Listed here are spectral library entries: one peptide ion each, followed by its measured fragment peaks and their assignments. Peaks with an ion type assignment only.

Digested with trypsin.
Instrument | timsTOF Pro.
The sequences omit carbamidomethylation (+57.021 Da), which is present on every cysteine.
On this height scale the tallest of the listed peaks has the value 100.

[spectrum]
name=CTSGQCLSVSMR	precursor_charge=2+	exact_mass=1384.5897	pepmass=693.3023
mass_to_charge:234.088 rel_int:7 id:a2
mass_to_charge:244.073 rel_int:8 id:b2-H2O
mass_to_charge:273.120 rel_int:3 id:int. SGQ
mass_to_charge:306.160 rel_int:6 id:y2
mass_to_charge:393.189 rel_int:21 id:y3
mass_to_charge:406.137 rel_int:4 id:b4
mass_to_charge:481.730 rel_int:3 id:y8-H2O^2
mass_to_charge:490.730 rel_int:3 id:y8^2
mass_to_charge:492.258 rel_int:18 id:y4
mass_to_charge:517.170 rel_int:10 id:b5-NH3
mass_to_charge:519.248 rel_int:3 id:y9^2
mass_to_charge:534.195 rel_int:10 id:b5
mass_to_charge:553.759 rel_int:3 id:y10-H2O^2
mass_to_charge:554.248 rel_int:8 id:y10-NH3^2
mass_to_charge:562.763 rel_int:4 id:y10^2
mass_to_charge:579.291 rel_int:63 id:y5
mass_to_charge:684.293 rel_int:10 id:precursor-H2O^2
mass_to_charge:684.801 rel_int:11 id:precursor-H2O^2+i
mass_to_charge:807.305 rel_int:9 id:b7
mass_to_charge:852.404 rel_int:100 id:y7
mass_to_charge:980.463 rel_int:27 id:y8
mass_to_charge:1020.464 rel_int:4 id:y9-NH3
mass_to_charge:1037.482 rel_int:49 id:y9
mass_to_charge:1106.515 rel_int:5 id:y10-H2O
mass_to_charge:1107.499 rel_int:8 id:y10-NH3
mass_to_charge:1124.516 rel_int:94 id:y10
mass_to_charge:1207.561 rel_int:3 id:y11-H2O
mass_to_charge:1225.569 rel_int:7 id:y11
mass_to_charge:1385.592 rel_int:45 id:precursor
Conf.: very strong

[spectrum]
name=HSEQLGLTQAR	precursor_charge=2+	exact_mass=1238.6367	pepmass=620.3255
mass_to_charge:217.080 rel_int:2 id:int. SE
mass_to_charge:229.131 rel_int:2 id:y2-NH3
mass_to_charge:336.128 rel_int:2 id:b3-H2O
mass_to_charge:345.138 rel_int:2 id:int. SEQ
mass_to_charge:354.139 rel_int:4 id:b3
mass_to_charge:357.185 rel_int:5 id:y3-NH3
mass_to_charge:428.215 rel_int:2 id:int. EQLG
mass_to_charge:443.751 rel_int:2 id:y8^2
mass_to_charge:454.203 rel_int:2 id:a4
mass_to_charge:458.229 rel_int:3 id:y4-NH3
mass_to_charge:465.178 rel_int:3 id:b4-NH3
mass_to_charge:482.200 rel_int:3 id:b4
mass_to_charge:567.290 rel_int:8 id:a5
mass_to_charge:588.343 rel_int:4 id:y5
mass_to_charge:595.281 rel_int:8 id:b5
mass_to_charge:611.319 rel_int:33 id:precursor-H2O^2
mass_to_charge:628.339 rel_int:2 id:y6-NH3
mass_to_charge:645.366 rel_int:44 id:y6
mass_to_charge:652.306 rel_int:6 id:b6
mass_to_charge:741.427 rel_int:2 id:y7-NH3
mass_to_charge:758.453 rel_int:27 id:y7
mass_to_charge:848.423 rel_int:3 id:b8-H2O
mass_to_charge:869.482 rel_int:6 id:y8-NH3
mass_to_charge:886.507 rel_int:12 id:y8
mass_to_charge:1015.551 rel_int:39 id:y9
mass_to_charge:1084.577 rel_int:2 id:y10-H2O
mass_to_charge:1085.561 rel_int:2 id:y10-NH3
mass_to_charge:1102.583 rel_int:37 id:y10
mass_to_charge:1239.644 rel_int:100 id:precursor
Conf.: very strong

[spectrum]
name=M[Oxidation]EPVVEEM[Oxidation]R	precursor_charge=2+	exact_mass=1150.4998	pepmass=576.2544
mass_to_charge:249.088 rel_int:3 id:a2
mass_to_charge:258.153 rel_int:6 id:y2-CH4SO
mass_to_charge:381.174 rel_int:3 id:y6-NH3^2
mass_to_charge:438.215 rel_int:12 id:y7^2
mass_to_charge:451.195 rel_int:13 id:y3
mass_to_charge:473.202 rel_int:9 id:b4
mass_to_charge:516.240 rel_int:3 id:y4-CH4SO
mass_to_charge:580.233 rel_int:22 id:y4
mass_to_charge:615.306 rel_int:59 id:y5-CH4SO
mass_to_charge:679.308 rel_int:34 id:y5
mass_to_charge:714.374 rel_int:11 id:y6-CH4SO
mass_to_charge:778.386 rel_int:12 id:y6
mass_to_charge:811.429 rel_int:100 id:y7-CH4SO
mass_to_charge:875.426 rel_int:7 id:y7
mass_to_charge:876.430 rel_int:8 id:y7+i
mass_to_charge:940.466 rel_int:5 id:y8-CH4SO
Conf.: very strong

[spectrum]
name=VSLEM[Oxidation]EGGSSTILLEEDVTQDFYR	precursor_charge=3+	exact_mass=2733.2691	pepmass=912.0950
mass_to_charge:338.181 rel_int:5 id:y2
mass_to_charge:356.109 rel_int:15 id:int. EED-H2O
mass_to_charge:374.120 rel_int:12 id:int. EED
mass_to_charge:429.236 rel_int:7 id:b4
mass_to_charge:477.198 rel_int:6 id:int. SLEM[Oxidation]
mass_to_charge:485.248 rel_int:21 id:y3
mass_to_charge:600.277 rel_int:36 id:y4
mass_to_charge:642.283 rel_int:9 id:y10-H2O^2
mass_to_charge:642.784 rel_int:11 id:y10-NH3^2
mass_to_charge:711.312 rel_int:6 id:y5-NH3
mass_to_charge:728.336 rel_int:83 id:y5
mass_to_charge:764.365 rel_int:18 id:y12^2
mass_to_charge:819.345 rel_int:8 id:b8
mass_to_charge:829.384 rel_int:100 id:y6
mass_to_charge:888.374 rel_int:10 id:b9-H2O
mass_to_charge:906.435 rel_int:7 id:precursor-NH3^3
mass_to_charge:928.449 rel_int:18 id:y7
mass_to_charge:1030.462 rel_int:6 id:b11-CH4SO
mass_to_charge:1043.471 rel_int:23 id:y8
mass_to_charge:1094.479 rel_int:11 id:b11
mass_to_charge:1172.529 rel_int:37 id:y9
mass_to_charge:1207.546 rel_int:72 id:b12
mass_to_charge:1301.570 rel_int:12 id:y10
mass_to_charge:1320.626 rel_int:70 id:b13
mass_to_charge:1414.670 rel_int:7 id:y11
mass_to_charge:1433.718 rel_int:76 id:b14
mass_to_charge:2006.963 rel_int:19 id:b19
Conf.: very strong

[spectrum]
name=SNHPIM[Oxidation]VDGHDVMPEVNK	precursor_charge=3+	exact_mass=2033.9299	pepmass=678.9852
mass_to_charge:261.154 rel_int:12 id:y2
mass_to_charge:339.140 rel_int:55 id:b3
mass_to_charge:359.189 rel_int:14 id:y6^2
mass_to_charge:489.263 rel_int:11 id:y4
mass_to_charge:534.753 rel_int:13 id:y9^2
mass_to_charge:549.272 rel_int:10 id:b5
mass_to_charge:563.278 rel_int:23 id:y10^2
mass_to_charge:569.289 rel_int:11 id:y5-NH3
mass_to_charge:586.318 rel_int:54 id:y5
mass_to_charge:610.260 rel_int:29 id:b11^2
mass_to_charge:610.760 rel_int:32 id:b11^2+i
mass_to_charge:659.794 rel_int:43 id:b12^2
mass_to_charge:717.361 rel_int:39 id:y6
mass_to_charge:743.840 rel_int:12 id:y13^2
mass_to_charge:838.364 rel_int:27 id:b15^2
mass_to_charge:840.397 rel_int:16 id:y15-NH3^2
mass_to_charge:903.431 rel_int:19 id:b9-CH4SO
mass_to_charge:931.461 rel_int:13 id:y8
mass_to_charge:932.459 rel_int:14 id:y8+i
mass_to_charge:967.448 rel_int:25 id:b9
mass_to_charge:1449.630 rel_int:44 id:b13
mass_to_charge:1696.795 rel_int:100 id:y15
mass_to_charge:1833.854 rel_int:70 id:y16
Conf.: very strong